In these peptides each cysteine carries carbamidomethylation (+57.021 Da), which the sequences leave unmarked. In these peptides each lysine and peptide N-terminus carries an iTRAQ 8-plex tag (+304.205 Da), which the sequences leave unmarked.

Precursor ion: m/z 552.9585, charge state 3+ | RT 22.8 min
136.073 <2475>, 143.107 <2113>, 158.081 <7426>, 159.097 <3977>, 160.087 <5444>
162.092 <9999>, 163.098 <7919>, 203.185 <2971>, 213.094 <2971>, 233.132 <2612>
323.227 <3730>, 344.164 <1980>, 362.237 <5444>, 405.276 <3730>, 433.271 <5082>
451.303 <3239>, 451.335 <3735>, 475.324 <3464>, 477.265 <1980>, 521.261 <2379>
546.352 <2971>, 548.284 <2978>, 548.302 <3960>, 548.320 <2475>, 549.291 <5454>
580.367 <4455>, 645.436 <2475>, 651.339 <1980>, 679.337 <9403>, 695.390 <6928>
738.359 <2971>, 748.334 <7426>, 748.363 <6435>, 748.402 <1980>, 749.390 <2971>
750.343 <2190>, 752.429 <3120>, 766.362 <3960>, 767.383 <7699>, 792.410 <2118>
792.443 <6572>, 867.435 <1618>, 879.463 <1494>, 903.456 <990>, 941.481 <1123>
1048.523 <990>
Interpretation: GADMSVPDEK - 0.99
Chemical formula: C56[13C]14H117N17[15N]2O24S | Monoisotopic mass: 1655.8650 Da | Matched intensity: 31% | Cleavages seen: 8 of 9 | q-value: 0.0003 | From protein: Ankyrin repeat and FYVE domain containing 1 (ANKFY1, A0ABI7XGR6) | Residues: 691-700 | Species: Felis catus | Stretches of unproven order: E9-K10
Peak annotations: y2 +EK = 580.367, y3 +D = 695.390, y4 +P = 792.443, b1 +G = 362.237, b2 +A = 433.271, b3 +D = 548.302, b4 +M = 679.337, b5 +S = 766.362, b5-H2O = 748.363, a2 = 405.276

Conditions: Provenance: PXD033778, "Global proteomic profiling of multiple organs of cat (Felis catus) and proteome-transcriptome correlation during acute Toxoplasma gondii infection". Species sampled: Felis catus. Recorded for this sample: time: 7 days post-infection. Digestion: trypsin. The instrument in this experiment was TripleTOF 5600.